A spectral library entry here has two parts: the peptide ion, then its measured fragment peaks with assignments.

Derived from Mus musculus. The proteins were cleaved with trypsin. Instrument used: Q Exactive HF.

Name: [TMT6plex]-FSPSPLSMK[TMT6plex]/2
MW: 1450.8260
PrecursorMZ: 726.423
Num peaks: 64
110.072 2
120.081 3 immonium F
157.097 3 int(SP-CO)
167.082 2 int(SP-H2O)
173.150 5
175.156 3
176.160 6
183.149 4 int(PL-CO)
185.092 4 int(SP)
186.153 5
188.160 9
211.144 3 int(PL)
214.888 2
229.167 3
230.170 100 cleaved tag
248.181 4
254.114 2
280.166 4 int(SPL-H2O)
298.176 5 int(SPL)
315.259 1
331.219 1
343.255 2
349.244 21 a1
359.213 3
376.276 24 y1
377.239 33 b1
433.297 3
434.261 2
436.276 13 a2
446.261 2 y6++
464.272 24 b2
506.318 2
507.317 12 y2
544.293 3
580.367 1
581.371 1
594.349 22 y3
620.361 6 a4
630.346 2 b4-H2O
646.362 2
647.357 3
648.356 12 b4
657.379 3
707.433 4 y4
717.417 2 precursor-H2O++
729.415 2
786.468 2 y5-H2O
794.477 1
804.487 29 y5
830.501 6 a6
858.492 4 b6
891.522 5 y6
917.526 2 a7
927.517 2 b7-H2O
945.527 4 b7
988.571 15 y7
1075.602 8 y8
1077.568 1
1094.582 2
1222.679 2
1293.713 5
1294.709 9
1296.719 7
1297.719 8
Confidence: 0.99